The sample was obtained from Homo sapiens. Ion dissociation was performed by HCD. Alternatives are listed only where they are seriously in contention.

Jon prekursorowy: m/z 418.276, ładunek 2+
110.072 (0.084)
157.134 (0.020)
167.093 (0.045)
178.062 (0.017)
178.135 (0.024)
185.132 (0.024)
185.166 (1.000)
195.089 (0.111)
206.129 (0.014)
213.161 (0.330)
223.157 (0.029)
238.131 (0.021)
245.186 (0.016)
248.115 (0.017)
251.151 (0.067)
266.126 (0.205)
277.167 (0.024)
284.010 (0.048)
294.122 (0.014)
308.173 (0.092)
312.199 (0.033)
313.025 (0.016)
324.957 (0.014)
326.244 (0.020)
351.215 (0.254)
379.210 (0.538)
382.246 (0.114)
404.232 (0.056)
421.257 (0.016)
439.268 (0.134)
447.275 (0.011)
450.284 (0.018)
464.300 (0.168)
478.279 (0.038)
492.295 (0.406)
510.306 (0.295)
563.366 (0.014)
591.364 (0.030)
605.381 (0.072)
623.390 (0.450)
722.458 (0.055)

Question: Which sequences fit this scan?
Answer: LVIAGHLL
Confidence: high

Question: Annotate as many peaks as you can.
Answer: 185.166 (a2) | 379.210 (int IAGH) | 623.390 (y6) | 213.161 (b2) | 510.306 (y5) | 266.126 (int AGH) | 439.268 (y4) | 382.246 (y3) | 195.089 (int GH) | 308.173 (int GHL) | 110.072 (Imm-H) | 251.151 (int HL) | 722.458 (y7) | 167.093 (int GH-CO) | 312.199 (y6^2) | 591.364 (b6) | 223.157 (int HL-CO) | 326.244 (b3) | 245.186 (y2) | 421.257 (y4-H2O) | 563.366 (a6)

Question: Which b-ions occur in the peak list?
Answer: b2, b3 and b6.

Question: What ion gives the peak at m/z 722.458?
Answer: m/z 722.458 corresponds to y7, i.e. the last 7 residues (VIAGHLL), charge 1+.

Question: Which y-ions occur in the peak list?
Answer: y2, y3, y4, y5, y6 and y7.